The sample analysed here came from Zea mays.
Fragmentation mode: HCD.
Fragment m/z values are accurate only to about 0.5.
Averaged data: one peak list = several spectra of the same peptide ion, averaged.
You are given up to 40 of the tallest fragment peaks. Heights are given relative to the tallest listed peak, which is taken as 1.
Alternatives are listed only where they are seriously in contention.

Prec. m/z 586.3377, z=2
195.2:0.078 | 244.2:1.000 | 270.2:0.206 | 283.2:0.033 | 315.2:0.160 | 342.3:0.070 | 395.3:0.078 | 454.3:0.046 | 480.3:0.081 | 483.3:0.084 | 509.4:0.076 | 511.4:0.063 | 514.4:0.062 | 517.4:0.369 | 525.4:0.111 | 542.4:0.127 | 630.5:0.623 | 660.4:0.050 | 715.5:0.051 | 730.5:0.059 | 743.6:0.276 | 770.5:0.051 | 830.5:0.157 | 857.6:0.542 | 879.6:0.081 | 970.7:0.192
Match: SNINILSSVPK (near certain)
Modifications: none
Formula: C51H90N14O17
Explained intensity: 73%
Bonds covered: 6 of 10
Order not shown by the fragments: S1-N2, S7-V9, P10-K11
Fragment matches:
m/z 244.2: y2
m/z 315.2: b3
m/z 514.4: a5
m/z 517.4: y5
m/z 525.4: b5-NH3
m/z 542.4: b5
m/z 630.5: y6
m/z 743.6: y7
m/z 857.6: y8
m/z 970.7: y9